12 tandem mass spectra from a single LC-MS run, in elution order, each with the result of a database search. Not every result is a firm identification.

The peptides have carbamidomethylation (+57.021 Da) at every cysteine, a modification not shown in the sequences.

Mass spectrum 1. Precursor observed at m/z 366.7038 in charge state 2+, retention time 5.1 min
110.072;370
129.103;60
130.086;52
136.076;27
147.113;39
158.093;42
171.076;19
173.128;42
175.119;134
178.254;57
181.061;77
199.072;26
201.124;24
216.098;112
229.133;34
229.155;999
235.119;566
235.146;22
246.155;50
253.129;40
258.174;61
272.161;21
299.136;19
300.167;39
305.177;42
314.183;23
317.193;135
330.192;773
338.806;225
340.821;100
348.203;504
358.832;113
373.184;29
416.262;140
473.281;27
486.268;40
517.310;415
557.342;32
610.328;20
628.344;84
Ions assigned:
y1: 175.119
y2: 246.155
y3: 317.193
y4: 416.262
y5: 517.310
b2: 216.098
y1-NH3: 158.093
y2-NH3: 229.133
y3-NH3: 300.167
y6-NH3: 628.344
y6-H2O^2: 314.183
b2-NH3: 199.072
b3-H2O: 299.136
TVA internal: 272.161
Leading candidate: SQTVAAR
Confidence: 99%
Modified residues: none
Share of listed intensity explained: 23%
Cleavages seen: 5 of 6

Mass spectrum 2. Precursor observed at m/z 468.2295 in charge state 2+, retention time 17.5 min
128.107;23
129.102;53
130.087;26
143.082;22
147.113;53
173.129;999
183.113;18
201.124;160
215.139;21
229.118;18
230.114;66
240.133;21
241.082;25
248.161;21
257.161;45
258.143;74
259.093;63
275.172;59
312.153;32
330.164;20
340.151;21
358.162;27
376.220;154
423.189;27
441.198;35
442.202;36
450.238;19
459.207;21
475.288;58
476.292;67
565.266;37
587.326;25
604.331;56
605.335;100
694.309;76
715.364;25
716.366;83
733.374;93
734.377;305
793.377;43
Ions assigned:
y1: 147.113
y2: 248.161
y4: 450.238
y5: 565.266
y6: 694.309
y7: 793.377
b2: 143.082
y1-H2O: 129.102
y1-NH3: 130.087
Leading candidate: AAVEDMATK
Confidence: 90%
Modified residues: none
Share of listed intensity explained: 11%
Cleavages seen: 6 of 8
Protein match: Monosaccharide ABC transporter substrate-binding protein, CUT2 family (Moth_0699, Q2RKM1)
Residues: 95-103
Likely co-fragmented peptide: SLEEVTQK/2 at m/z 467.25, with b2 201.124, y2 275.172, b3 330.164, y3 376.220, b4 459.207, y4 475.288, y5 604.331, y6 733.374

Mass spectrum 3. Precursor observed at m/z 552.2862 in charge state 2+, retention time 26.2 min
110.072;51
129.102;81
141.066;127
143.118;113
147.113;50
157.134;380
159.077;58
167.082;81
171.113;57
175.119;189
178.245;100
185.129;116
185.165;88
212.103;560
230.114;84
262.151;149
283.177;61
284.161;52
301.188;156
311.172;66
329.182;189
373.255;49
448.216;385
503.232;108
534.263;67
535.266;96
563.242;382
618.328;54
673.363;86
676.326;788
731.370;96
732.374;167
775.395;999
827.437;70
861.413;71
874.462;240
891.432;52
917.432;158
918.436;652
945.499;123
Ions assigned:
y1: 175.119
y2: 262.151
y4: 448.216
y5: 563.242
y6: 676.326
y7: 775.395
y8: 874.462
y9: 945.499
b2: 159.077
b3: 230.114
b4: 329.182
b2-H2O: 141.066
b3-H2O: 212.103
b4-H2O: 311.172
a4: 301.188
AV-CO internal: 143.118
AV internal: 171.113
Leading candidate: GTAVVLDGESR
Confidence: 99%
Modified residues: none
Share of listed intensity explained: 63%
Cleavages seen: 8 of 10

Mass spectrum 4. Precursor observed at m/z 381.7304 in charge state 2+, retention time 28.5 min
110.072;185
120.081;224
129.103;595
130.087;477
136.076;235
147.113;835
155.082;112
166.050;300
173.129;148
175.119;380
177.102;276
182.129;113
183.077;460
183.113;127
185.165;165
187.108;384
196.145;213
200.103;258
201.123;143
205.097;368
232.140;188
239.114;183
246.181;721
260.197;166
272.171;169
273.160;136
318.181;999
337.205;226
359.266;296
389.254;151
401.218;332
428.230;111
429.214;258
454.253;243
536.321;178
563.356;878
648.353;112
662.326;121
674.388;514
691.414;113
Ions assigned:
y1: 147.113
y2: 246.181
y3: 359.266
y5: 563.356
y6: 691.414
b2: 200.103
y1-H2O: 129.103
y1-NH3: 130.087
y6-NH3: 674.388
b2-NH3: 183.077
b3-H2O: 239.114
GF-CO internal: 177.102
GF internal: 205.097
GFL internal: 318.181
immonium F: 120.081
Leading candidate: AQGFLVK
Confidence: 99%
Modified residues: none
Share of listed intensity explained: 60%
Cleavages seen: 5 of 6

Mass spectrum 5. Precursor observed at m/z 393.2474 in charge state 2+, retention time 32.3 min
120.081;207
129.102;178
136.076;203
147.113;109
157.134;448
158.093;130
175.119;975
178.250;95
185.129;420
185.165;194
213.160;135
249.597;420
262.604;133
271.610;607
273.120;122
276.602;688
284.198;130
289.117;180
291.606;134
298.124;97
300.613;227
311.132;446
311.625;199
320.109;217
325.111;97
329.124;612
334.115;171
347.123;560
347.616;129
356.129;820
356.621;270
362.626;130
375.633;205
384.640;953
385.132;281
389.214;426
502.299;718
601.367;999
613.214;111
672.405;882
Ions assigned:
y1: 175.119
y3: 389.214
y4: 502.299
y5: 601.367
y6: 672.405
b2: 185.129
b3: 284.198
y1-NH3: 158.093
y2-NH3: 273.120
a2: 157.134
Leading candidate: IAVLVDR
Confidence: 99%
Modified residues: none
Share of listed intensity explained: 37%
Cleavages seen: 5 of 6

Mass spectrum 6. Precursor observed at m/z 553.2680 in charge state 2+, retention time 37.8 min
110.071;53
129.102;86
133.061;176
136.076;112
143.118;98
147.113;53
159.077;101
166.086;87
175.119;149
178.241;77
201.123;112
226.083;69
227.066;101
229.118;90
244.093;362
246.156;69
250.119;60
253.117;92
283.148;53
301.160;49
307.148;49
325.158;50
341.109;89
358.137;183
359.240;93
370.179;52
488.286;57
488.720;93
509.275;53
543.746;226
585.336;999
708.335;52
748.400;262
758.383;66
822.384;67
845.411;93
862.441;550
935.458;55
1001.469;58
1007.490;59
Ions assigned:
y1: 175.119
y2: 246.156
y3: 359.240
y4: 488.286
y5: 585.336
y6: 748.400
y7: 862.441
b2: 244.093
b3: 358.137
y7-NH3: 845.411
b2-H2O: 226.083
b2-NH3: 227.066
b3-NH3: 341.109
immonium Y: 136.076
Leading candidate: DQNYPELAR
Confidence: 99%
Modified residues: none
Share of listed intensity explained: 61%
Cleavages seen: 7 of 8

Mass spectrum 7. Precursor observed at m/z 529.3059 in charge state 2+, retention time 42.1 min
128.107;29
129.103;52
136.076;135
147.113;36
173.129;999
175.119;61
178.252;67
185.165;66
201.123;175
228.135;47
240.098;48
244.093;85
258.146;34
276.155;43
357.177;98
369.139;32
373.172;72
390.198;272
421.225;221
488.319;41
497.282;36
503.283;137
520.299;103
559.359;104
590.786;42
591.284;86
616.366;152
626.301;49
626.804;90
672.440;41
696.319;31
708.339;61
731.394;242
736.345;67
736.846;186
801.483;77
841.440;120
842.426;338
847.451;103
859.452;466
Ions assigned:
y1: 175.119
y4: 488.319
y5: 559.359
y6: 672.440
y7: 801.483
b2-NH3: 240.098
b3-NH3: 369.139
p-H2O^2: 520.299
Leading candidate: QQEIALISR
Confidence: 90%
Modified residues: none
Share of listed intensity explained: 10%
Cleavages seen: 5 of 8
Likely co-fragmented peptide: TVQDLINEK/2 at m/z 530.29, with y1 147.113, b2 201.123, y2 276.155, y3 390.198, y4 503.283, y5 616.366, y6 731.394, y7 859.452

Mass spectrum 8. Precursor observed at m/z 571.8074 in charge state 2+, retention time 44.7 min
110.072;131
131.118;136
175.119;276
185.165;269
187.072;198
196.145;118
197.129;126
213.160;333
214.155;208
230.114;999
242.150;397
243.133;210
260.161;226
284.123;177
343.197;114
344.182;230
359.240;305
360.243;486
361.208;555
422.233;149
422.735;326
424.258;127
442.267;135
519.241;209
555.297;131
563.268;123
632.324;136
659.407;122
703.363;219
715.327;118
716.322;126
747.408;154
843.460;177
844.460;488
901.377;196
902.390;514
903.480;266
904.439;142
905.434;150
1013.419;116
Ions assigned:
y9: 843.460
y9^2: 422.233
b2: 187.072
Leading candidate: EGIPADLTAAGK
Confidence: 60%

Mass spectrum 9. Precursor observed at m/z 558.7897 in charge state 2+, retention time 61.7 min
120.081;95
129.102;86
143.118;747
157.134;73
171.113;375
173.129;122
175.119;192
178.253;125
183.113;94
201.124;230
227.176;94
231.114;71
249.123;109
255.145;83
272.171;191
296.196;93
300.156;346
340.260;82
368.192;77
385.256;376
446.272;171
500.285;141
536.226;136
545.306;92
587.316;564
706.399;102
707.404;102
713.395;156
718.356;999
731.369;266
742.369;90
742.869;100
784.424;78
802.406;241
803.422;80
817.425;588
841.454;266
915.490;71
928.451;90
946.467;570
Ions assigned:
y1: 175.119
y2: 272.171
y3: 385.256
y4: 500.285
y5: 587.316
y6: 718.356
y7: 817.425
y8: 946.467
b2: 171.113
b3: 300.156
y2-NH3: 255.145
y8-H2O: 928.451
a2: 143.118
Leading candidate: GIEVMSDLPR
Confidence: 99%
Modified residues: none
Share of listed intensity explained: 61%
Cleavages seen: 8 of 9

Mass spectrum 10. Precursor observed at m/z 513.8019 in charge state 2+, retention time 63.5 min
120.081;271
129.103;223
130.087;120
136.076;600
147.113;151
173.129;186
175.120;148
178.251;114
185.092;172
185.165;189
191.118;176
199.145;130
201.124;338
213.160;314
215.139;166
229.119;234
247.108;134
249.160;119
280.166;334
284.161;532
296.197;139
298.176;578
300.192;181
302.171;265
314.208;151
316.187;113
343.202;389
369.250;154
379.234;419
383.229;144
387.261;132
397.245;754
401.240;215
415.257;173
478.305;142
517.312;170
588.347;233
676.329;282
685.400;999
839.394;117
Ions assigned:
y1: 175.120
y5: 517.312
y6: 588.347
y7: 685.400
y7^2: 343.202
b2: 229.119
a2: 201.124
a3: 314.208
LPAT internal: 383.229
Leading candidate: LDLPATLAGR
Confidence: 99%
Modified residues: none
Share of listed intensity explained: 27%
Cleavages seen: 5 of 9

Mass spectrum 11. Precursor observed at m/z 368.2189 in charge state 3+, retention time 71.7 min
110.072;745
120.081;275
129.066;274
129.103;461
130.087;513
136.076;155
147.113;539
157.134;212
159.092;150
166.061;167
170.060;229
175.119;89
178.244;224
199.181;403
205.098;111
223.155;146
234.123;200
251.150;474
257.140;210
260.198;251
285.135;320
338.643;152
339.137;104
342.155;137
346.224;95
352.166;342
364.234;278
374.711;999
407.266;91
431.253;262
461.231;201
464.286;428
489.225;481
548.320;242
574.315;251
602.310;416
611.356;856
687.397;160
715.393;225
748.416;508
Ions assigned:
y1: 147.113
y2: 260.198
y3: 407.266
y4: 464.286
y5: 611.356
y6: 748.416
y6^2: 374.711
y7^2: 431.253
b2: 129.066
y1-H2O: 129.103
y1-NH3: 130.087
FG internal: 205.098
LH-CO internal: 223.155
LH internal: 251.150
HF-CO internal: 257.140
HF internal: 285.135
HFG internal: 342.155
FGF internal: 352.166
LLH internal: 364.234
HFGF internal: 489.225
immonium H: 110.072
immonium F: 120.081
Leading candidate: GALLHFGFIK
Confidence: 99%
Modified residues: none
Share of listed intensity explained: 70%
Cleavages seen: 8 of 9

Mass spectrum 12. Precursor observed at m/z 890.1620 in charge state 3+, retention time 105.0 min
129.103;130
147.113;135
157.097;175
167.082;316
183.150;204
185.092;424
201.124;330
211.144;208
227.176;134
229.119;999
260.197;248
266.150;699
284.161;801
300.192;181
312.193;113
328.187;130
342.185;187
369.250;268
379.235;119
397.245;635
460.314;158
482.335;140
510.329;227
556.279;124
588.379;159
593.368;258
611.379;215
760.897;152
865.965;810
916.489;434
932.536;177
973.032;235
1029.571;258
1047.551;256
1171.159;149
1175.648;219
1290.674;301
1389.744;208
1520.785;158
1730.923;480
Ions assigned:
y1: 147.113
y2: 260.197
y4: 460.314
y9: 1047.551
y10: 1175.648
y11: 1290.674
y12: 1389.744
y13: 1520.785
y13^2: 760.897
y15: 1730.923
y15^2: 865.965
y16^2: 916.489
y17^2: 973.032
y18^2: 1029.571
y21^2: 1171.159
b2: 229.119
b3: 328.187
y1-H2O: 129.103
a2: 201.124
a3: 300.192
PS-CO internal: 157.097
PS-H2O internal: 167.082
PI-CO internal: 183.150
PS internal: 185.092
PI internal: 211.144
LL internal: 227.176
VPS-H2O internal: 266.150
VPS internal: 284.161
LTP internal: 312.193
PIM internal: 342.185
PSVL internal: 397.245
PSVLL internal: 510.329
PIMVD internal: 556.279
PSVLLT internal: 611.379
Leading candidate: IDVPSVLLTPIMVDKDNMVQTVIK
Confidence: 99%
Modified residues: none
Share of listed intensity explained: 90%
Cleavages seen: 14 of 23
Protein match: D-xylose-binding periplasmic protein (Moth_2022, Q2RGX1)
Residues: 321-344

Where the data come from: Derived from Moorella thermoacetica ATCC 39073. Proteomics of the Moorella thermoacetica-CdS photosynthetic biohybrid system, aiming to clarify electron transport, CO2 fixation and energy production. Sample details: strain: ATCC 39073. Cleaved with trypsin. Run on Orbitrap Fusion Lumos, fragmented with HCD.